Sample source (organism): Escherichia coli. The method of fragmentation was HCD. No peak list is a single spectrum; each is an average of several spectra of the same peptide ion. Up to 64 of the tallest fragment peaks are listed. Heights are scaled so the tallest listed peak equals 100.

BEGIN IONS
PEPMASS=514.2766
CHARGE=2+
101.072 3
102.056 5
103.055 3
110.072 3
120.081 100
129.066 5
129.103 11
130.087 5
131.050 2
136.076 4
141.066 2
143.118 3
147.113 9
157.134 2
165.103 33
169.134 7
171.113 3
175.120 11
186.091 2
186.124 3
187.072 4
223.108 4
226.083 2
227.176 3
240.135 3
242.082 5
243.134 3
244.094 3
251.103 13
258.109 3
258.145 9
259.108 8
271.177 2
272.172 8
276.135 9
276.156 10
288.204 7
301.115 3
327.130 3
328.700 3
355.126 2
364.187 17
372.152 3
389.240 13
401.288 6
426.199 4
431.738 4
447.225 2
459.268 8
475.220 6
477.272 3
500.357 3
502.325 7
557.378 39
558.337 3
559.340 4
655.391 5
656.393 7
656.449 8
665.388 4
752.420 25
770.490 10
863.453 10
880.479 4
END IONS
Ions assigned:
* 147.113 = y1+ +K
* 276.156 = y2+ +E
* 389.240 = y3+ +L
* 502.325 = y4+ +L
* 665.388 = y5+ +Y
* 880.479 = y7+ +QS
* 276.135 = b2+ +FQ
* 129.103 = y1-H2O+
* 130.087 = y1-NH3+
* 258.145 = y2-H2O+
* 431.738 = y7-H2O++
* 259.108 = b2-NH3+
* 223.108 = int(SY-CO)
* 227.176 = int(LL)
* 243.134 = int(LE)
* 251.103 = int(SY)
* 364.187 = int(SYL)
* 477.272 = int(SYLL)
* 101.072 = Imm-Q
* 102.056 = Imm-E
* 120.081 = Imm-F
* 136.076 = Imm-Y
Possible sequences:
1) FQSYLLEK | 99%
PTMs: none; Elemental formula: C49H74N10O14; Monoisotopic mass: 1026.5386 Da; Explained intensity: 48%; Backbone bonds with an ion: 7 of 7; Residues whose order the peaks leave open: none